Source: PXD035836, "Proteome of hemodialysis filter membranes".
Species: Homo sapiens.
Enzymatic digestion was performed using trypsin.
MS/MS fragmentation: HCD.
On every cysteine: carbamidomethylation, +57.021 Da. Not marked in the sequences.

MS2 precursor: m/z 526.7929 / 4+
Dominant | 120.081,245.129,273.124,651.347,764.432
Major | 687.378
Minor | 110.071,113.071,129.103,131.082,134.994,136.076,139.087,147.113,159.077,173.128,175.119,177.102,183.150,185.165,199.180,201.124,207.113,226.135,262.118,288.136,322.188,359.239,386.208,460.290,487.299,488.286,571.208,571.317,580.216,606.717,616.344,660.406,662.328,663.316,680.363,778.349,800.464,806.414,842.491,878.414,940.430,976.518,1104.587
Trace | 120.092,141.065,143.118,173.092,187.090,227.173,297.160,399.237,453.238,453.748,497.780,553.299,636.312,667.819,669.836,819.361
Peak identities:
* 175.119 = y1 +R
* 487.299 = y4 +AQL
* 616.344 = y5 +E
* 687.378 = y6 +A
* 800.464 = y7 +L
* 227.173 = b2 +IL
* 806.414 = b7
* 453.238 = b8++ +V
* 976.518 = b9 +A
* 1104.587 = b10 +Q
* 399.237 = y3-NH3
* 199.180 = a2
* 110.071 = immonium H
Proposed peptide: ILEAHQNVAQLSLAEAQLR
Confidence: 0.99
Modified residues: none; Matched intensity: 15%; Bonds covered: 10 of 18; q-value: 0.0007; Protein match: Fermitin family homolog 3 (FERMT3, Q86UX7); Protein's organism: Homo sapiens; Order not fixed by the main ion series: E3-N7, L11-S12, A16-L18